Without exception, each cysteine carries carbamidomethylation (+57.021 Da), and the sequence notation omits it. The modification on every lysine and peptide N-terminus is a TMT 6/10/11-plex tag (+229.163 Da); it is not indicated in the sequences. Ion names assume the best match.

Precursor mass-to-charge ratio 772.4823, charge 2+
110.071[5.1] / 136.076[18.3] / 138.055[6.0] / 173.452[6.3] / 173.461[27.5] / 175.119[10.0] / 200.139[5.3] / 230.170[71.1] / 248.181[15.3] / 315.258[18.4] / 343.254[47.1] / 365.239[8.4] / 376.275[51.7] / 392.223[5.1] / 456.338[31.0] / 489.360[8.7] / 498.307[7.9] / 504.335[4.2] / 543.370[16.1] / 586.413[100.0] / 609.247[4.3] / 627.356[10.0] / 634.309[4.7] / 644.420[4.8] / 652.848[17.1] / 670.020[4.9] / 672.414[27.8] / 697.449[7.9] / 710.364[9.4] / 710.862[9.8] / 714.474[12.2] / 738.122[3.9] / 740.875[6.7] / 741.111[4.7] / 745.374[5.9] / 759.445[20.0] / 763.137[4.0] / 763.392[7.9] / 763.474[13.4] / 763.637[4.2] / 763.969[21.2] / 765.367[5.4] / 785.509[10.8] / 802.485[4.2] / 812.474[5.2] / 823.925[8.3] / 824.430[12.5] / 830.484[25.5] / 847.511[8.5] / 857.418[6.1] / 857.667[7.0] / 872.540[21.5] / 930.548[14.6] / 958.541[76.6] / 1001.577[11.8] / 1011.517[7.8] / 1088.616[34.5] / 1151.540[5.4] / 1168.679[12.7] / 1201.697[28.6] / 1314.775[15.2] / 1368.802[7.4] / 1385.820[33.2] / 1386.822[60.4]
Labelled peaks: 376.28: y1 | 489.36: y2 | 586.41: y3 | 714.47: y4 | 785.51: y5 | 872.54: y6 | 1001.58: y7 | 1088.62: y8 | 1201.70: y9 | 343.25: b1 | 456.34: b2 | 543.37: b3 | 672.41: b4 | 759.45: b5 | 830.48: b6 | 958.54: b7 | 1168.68: b9 | 697.45: y4-NH3 | 812.47: b6-H2O | 315.26: a1 | 644.42: a4 | 802.49: a6 | 930.55: a7 | 763.47: precursor-H2O 2+ | 763.97: precursor-NH3 2+ | 230.17: cleaved tag
Best hit: LLSESAQPLK, probability 90%
Matched intensity: 64%; Backbone bonds with an ion: 9 of 9; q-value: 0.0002; Organism: Homo sapiens; Observed mass: 1542.950 Da; Order not shown by the fragments: none

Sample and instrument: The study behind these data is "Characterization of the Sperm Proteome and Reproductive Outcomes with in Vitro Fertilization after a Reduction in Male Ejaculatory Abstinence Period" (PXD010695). The specimen is from Homo sapiens. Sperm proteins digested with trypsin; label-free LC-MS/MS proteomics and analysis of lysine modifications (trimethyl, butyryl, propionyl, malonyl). Experimental condition: material: sperm from semen; clinical group: normal. Digestion: trypsin. Acquisition details: instrument Orbitrap Fusion, fragmentation HCD.